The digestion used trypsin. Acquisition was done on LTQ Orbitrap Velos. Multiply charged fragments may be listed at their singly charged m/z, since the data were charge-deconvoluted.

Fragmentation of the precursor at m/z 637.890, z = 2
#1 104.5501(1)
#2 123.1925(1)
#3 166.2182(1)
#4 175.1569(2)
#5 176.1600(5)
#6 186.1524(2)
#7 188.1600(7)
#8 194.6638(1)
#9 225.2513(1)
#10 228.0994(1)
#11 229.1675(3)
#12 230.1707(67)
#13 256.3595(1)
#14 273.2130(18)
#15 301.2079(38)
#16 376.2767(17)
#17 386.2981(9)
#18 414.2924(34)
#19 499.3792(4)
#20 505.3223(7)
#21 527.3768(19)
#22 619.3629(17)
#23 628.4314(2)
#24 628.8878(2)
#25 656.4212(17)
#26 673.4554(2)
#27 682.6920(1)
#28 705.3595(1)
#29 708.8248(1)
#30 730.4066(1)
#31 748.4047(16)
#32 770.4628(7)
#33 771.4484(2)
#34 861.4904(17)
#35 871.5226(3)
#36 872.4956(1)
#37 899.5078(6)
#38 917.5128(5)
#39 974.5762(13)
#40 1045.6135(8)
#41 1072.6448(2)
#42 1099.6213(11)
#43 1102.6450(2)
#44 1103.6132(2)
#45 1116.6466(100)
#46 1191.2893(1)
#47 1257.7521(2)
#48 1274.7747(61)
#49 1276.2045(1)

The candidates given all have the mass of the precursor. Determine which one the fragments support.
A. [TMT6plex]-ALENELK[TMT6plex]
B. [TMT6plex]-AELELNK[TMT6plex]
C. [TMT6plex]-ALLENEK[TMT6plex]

C fits best. Count of matched b and y ions: 6 for A, 4 for B and 12 for C.

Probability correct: 0.99
Peaks accounted for:
* 376.2767 = y1
* 505.3223 = y2
* 619.3629 = y3
* 748.4047 = y4
* 861.4904 = y5
* 974.5762 = y6
* 301.2079 = b1
* 414.2924 = b2
* 527.3768 = b3
* 656.4212 = b4
* 770.4628 = b5
* 899.5078 = b6
* 273.2130 = a1
* 386.2981 = a2
* 499.3792 = a3
* 628.8878 = precursor-18^2
* 1274.7747 = precursor
* 230.1707 = tag ion